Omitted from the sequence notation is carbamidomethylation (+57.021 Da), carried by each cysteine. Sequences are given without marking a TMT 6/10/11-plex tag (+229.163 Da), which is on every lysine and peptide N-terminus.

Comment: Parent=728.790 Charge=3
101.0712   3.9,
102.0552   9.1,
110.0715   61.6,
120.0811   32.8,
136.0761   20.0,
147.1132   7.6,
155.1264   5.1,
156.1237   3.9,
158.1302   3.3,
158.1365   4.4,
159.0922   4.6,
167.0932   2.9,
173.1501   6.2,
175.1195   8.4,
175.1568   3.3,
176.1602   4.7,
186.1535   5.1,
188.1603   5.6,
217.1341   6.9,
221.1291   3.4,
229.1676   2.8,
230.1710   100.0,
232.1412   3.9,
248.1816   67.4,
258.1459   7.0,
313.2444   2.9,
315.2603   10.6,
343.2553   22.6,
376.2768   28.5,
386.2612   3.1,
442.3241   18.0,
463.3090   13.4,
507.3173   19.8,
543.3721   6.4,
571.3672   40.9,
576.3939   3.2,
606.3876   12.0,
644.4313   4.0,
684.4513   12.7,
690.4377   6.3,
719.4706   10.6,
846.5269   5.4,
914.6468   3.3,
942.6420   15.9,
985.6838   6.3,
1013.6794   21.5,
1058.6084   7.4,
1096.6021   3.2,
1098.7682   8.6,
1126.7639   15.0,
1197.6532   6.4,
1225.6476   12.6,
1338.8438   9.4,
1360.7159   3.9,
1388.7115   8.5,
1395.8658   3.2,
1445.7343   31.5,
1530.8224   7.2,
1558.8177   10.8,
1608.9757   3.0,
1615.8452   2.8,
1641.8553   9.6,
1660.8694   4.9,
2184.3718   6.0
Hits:
  IIKEALPDGVNISK (confident, 99%)
Calculated mass: 2183.3498 Da | Explained intensity: 37% | Protein match: DNA polymerase epsilon subunit 3 (POLE3, Q9NRF9) | Residues: 18-31 | Precursor neutral mass: 2183.348 Da | Order taken from the database: I2-E4, P7-D8
Ions assigned:
mz,ion
102.0552,immonium E
230.1710,intact tag
315.2603,a1
343.2553,b1
376.2768,y1
463.3090,y2
576.3939,y3
690.4377,y4
846.5269,y6
914.6468,a4
942.6420,b4
985.6838,a5
1013.6794,b5
1058.6084,y8
1098.7682,a6
1126.7639,b6
1338.8438,b8
1395.8658,b9
1608.9757,b11
2184.3718,parent

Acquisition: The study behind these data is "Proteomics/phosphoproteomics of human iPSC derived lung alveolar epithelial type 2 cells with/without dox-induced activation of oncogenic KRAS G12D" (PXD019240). The sample was obtained from Homo sapiens. Protease: trypsin. Data were collected on Q Exactive HF-X. Fragments with a clear isotope pattern were recalculated as singly charged ions.